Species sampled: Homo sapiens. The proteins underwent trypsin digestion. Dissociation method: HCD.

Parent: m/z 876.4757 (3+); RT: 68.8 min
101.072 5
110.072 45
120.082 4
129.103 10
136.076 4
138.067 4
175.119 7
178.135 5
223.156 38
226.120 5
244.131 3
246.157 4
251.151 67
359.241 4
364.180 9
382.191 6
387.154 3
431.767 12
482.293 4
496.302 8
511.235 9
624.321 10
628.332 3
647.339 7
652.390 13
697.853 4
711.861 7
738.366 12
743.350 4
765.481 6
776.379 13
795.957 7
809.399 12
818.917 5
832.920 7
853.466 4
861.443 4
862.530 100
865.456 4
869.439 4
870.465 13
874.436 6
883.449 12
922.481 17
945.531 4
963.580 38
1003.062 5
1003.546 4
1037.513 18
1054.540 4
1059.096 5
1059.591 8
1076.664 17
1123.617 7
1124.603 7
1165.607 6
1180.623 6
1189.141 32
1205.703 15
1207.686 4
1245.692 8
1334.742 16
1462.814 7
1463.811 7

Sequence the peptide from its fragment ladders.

Neutral mass 2626.405 Da (precursor m/z 876.4757, 3+).

Starting from water plus a proton (19.018), the y series reads from the C-terminus:
y1 175.119: +156.101 = R
y2 246.157: +71.038 = A
y3 359.241: +113.084 = L/I
y4 496.302: +137.061 = H
y? 652.390: +156.088 = a gap that fits R, or G + V (order open)
y? 765.481: +113.091 = L/I
y? 862.530: +97.049 = P
y? 963.580: +101.050 = T
y? 1076.664: +113.084 = L/I
y? 1205.703: +129.039 = E
y? 1334.742: +129.039 = E
y? 1462.814: +128.072 = Q
The last y ion falls 1164.60 short of MH+, which corresponds to an unassigned stretch

For the b series, read from the N-terminus and start from a proton (1.007):
b2 251.151: +250.144 = a gap that fits H + L/I (order open)
b3 382.191: +131.040 = M
b4 511.235: +129.044 = E
b5 624.321: +113.086 = L/I
b6 738.366: +114.045 = N
b7 809.399: +71.033 = A
b8 922.481: +113.082 = L/I
b9 1037.513: +115.032 = D
b10 1165.607: +128.094 = K

The steps fix {250.144}MELNALDKQEELTPL{156.088}HLAR, where a mass stands for residues that they leave open. Mass does not tell L from I, so L stands for either.

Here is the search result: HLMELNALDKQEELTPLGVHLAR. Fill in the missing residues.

The gap of 250.144 is HL, calculated 250.143.
The gap of 156.088 is GV, calculated 156.090.
Calculated mass 2626.390 Da; observed 2626.405 Da.

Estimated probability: 0.99
Explained peaks: y1 (175.119), y2 (246.157), y3 (359.241), y4 (496.302), y6 (652.390), y7 (765.481), y8 (862.530), y8 2+ (431.767), y9 (963.580), y9 2+ (482.293), y10 (1076.664), y11 (1205.703), y12 (1334.742), y13 (1462.814), y14 2+ (795.957), y15 2+ (853.466), y17 2+ (945.531), y19 2+ (1059.096), y20 2+ (1123.617), y21 2+ (1189.141), y22 2+ (1245.692), b2 (251.151), b3 (382.191), b4 (511.235), b5 (624.321), b6 (738.366), b7 (809.399), b8 (922.481), b9 (1037.513), b10 (1165.607), b11 2+ (647.339), b12 2+ (711.861), b13 2+ (776.379), b14 2+ (832.920), b15 2+ (883.449), y21-NH3 2+ (1180.623), b3-H2O (364.180), b15-H2O 2+ (874.436), a2 (223.156), parent-H2O 3+ (870.465), int. DK (244.131), int. QEE (387.154), immonium Q (101.072), immonium H (110.072), y19 2+ iso1 (1059.591), y13 iso1 (1463.811)